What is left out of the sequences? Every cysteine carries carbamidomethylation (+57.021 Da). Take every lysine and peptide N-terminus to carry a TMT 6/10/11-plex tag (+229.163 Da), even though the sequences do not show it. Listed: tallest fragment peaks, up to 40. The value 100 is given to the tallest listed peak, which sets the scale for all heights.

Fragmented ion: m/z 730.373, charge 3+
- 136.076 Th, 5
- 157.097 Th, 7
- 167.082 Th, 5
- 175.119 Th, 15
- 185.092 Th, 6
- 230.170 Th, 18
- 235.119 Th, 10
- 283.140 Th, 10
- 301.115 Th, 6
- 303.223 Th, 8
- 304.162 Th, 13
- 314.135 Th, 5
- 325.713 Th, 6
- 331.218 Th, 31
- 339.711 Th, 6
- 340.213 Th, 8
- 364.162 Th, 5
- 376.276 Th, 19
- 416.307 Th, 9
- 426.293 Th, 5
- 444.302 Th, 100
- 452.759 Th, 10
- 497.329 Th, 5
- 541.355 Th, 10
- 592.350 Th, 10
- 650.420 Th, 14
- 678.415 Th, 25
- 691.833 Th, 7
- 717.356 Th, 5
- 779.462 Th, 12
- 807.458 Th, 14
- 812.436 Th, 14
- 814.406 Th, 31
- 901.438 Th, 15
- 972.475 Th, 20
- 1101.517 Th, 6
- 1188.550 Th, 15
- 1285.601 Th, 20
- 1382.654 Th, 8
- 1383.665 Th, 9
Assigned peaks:
PS-CO internal	157.097
PS-H2O internal	167.082
y1	175.119
PS internal	185.092
intact tag	230.170
PH internal	235.119
PGQ internal	283.140
a1	303.223
y2	304.162
PSE internal	314.135
b1	331.218
b4 2+	339.711
PHE internal	364.162
a2	416.307
b2-H2O	426.293
b2	444.302
b6 2+	452.759
b3	541.355
a4	650.420
b4	678.415
y13 2+	691.833
y6	717.356
a5	779.462
b5	807.458
y7	814.406
y8	901.438
y9	972.475
y10	1101.517
y11	1188.550
y12	1285.601
y13	1382.654
y13 13C	1383.665
Possible identities:
1) TLPHEPPSEASPGQVEER (99%)
PTMs: only the fixed ones; Theoretical neutral mass: 2188.0963 Da; Share of listed intensity explained: 87%; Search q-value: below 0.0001; Precursor neutral mass: 2188.097 Da

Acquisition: Biological source: Mus musculus. Experimental condition: material: spinal cord, Triton X-100 insoluble fraction; extract: 0.5% Triton X-100 insoluble fraction. The peptides result from digestion with trypsin. The instrument used was Orbitrap Fusion Lumos.